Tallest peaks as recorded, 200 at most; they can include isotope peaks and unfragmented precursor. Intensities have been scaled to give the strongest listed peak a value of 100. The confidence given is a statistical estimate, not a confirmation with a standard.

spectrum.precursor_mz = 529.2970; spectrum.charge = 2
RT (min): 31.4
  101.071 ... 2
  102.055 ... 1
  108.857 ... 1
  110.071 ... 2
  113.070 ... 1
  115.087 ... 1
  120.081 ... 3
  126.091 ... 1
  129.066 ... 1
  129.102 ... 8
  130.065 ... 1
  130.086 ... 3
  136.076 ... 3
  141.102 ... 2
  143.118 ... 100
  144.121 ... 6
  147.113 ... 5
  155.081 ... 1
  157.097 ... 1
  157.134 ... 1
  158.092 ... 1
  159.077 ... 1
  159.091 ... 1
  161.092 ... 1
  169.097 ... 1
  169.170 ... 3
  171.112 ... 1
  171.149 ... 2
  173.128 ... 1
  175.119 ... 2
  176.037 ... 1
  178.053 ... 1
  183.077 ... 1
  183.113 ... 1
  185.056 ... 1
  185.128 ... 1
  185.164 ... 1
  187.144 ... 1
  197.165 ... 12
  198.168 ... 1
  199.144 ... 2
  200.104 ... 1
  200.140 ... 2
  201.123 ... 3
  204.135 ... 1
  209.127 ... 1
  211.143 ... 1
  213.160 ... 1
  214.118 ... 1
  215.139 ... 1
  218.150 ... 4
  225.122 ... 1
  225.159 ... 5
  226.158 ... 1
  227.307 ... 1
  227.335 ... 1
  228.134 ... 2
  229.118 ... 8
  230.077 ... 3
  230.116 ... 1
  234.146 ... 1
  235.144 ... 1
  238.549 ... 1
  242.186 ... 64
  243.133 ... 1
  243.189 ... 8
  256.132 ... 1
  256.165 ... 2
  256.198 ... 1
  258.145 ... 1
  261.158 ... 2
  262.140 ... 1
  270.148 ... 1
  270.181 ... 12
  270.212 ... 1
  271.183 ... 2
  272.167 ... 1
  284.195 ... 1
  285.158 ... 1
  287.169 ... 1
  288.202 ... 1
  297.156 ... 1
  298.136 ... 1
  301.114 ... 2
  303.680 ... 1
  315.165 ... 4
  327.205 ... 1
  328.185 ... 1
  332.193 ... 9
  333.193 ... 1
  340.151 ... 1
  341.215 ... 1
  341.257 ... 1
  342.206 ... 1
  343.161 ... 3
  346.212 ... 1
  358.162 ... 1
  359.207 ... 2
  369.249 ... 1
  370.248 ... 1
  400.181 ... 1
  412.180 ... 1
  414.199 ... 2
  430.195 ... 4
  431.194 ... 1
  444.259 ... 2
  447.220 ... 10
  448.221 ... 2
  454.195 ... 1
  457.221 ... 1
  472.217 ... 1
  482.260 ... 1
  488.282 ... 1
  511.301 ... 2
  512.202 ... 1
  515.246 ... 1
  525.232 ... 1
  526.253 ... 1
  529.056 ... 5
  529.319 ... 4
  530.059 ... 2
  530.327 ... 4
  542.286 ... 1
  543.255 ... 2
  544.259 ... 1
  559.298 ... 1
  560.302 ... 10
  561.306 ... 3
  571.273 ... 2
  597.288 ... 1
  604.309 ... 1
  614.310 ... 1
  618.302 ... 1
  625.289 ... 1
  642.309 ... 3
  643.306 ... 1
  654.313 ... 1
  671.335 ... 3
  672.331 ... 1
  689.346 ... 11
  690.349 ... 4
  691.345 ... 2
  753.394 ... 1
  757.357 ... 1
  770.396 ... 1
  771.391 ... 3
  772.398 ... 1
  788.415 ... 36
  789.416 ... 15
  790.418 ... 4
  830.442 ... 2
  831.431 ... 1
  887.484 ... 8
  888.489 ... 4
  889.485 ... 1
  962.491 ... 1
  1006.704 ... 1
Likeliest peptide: [Carbamidomethyl]-LVVEIDNAK
Confidence in the match: 90%
Elemental formula: C46H80N12O16; Precursor mass error: -2.0 ppm; Measured neutral mass: 1056.579 Da; Stretches of unproven order: none
Assigned peaks: E immonium 102.055; y1-H2O 129.102; y1-NH3 130.086; a1 143.118; a1 iso1 144.121; y1 147.113; b1 171.112; int VV-CO 171.149; int VV 199.144; y2-H2O 200.140; y2-NH3 201.123; int EI-CO 215.139; y2 218.150; int EI-H2O 225.122; int VE 229.118; int DN 230.077; a2 242.186; int EI 243.133; a2 iso1 243.189; b2 270.181; b2 iso1 271.183; int DNA 301.114; y3-NH3 315.165; int VVE 328.185; y3 332.193; y3 iso1 333.193; int EID-H2O 340.151; a3 341.257; int IDN 343.161; int EID 358.162; b3 369.249; int IDNA 414.199; y4-NH3 430.195; y4 447.220; y4 iso1 448.221; y5 560.302; y5 iso1 561.306; y6-H2O 671.335; y6 689.346; y6 iso1 690.349; y7-NH3 771.391; y7-NH3 iso1 772.398; y7 788.415; y7 iso1 789.416; y7 iso2 790.418; y8 887.484; y8 iso1 888.489; y8 iso2 889.485

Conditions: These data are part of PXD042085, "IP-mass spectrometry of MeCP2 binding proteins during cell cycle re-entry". The biological material was derived from Mus musculus. Sample details: strain: NIH3T3; material: cells; time: 9 hours. The proteins were cleaved with trypsin. Data acquired on Q Exactive.